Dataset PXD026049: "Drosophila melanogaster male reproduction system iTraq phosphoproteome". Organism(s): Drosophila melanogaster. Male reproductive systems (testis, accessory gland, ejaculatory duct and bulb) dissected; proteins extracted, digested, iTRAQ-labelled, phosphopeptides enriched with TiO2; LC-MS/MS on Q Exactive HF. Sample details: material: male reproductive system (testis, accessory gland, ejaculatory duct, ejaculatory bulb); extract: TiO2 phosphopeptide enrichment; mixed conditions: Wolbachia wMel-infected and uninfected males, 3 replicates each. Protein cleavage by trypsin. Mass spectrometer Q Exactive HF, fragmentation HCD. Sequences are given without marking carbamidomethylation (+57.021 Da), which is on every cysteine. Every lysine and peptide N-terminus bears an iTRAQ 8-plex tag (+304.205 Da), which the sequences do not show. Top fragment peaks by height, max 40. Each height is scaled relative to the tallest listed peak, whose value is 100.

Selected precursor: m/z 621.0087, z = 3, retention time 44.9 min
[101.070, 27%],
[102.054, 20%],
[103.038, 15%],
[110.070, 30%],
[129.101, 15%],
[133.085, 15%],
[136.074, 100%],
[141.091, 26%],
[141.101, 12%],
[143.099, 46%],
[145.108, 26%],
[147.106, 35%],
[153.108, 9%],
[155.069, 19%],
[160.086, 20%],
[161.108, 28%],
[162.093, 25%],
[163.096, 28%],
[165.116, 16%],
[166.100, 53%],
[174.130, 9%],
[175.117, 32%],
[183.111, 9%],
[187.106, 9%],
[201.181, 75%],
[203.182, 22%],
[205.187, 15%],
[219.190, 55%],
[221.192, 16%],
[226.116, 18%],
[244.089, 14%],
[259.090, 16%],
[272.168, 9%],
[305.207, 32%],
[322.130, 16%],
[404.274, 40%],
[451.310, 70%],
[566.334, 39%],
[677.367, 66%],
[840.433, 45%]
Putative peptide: VGTDYIQDVDK [high, 99%]
Modifications: only the fixed ones
Molecular formula: C68[13C]14H133N19[15N]2O27
Monoisotopic mass: 1860.0090 Da
Mass error: -2.5 ppm
Bond coverage: 5 of 10
Species: Drosophila melanogaster
Neutral mass: 1860.004 Da
Order not fixed by the main ion series: G2-D4, I6-V9
Annotated peaks: Imm-Q (101.070), Imm-Y (136.074), cleaved tag (305.207), b1+ (404.274), y1+ (451.310), y2+ (566.334), b4+ (677.367), b5+ (840.433)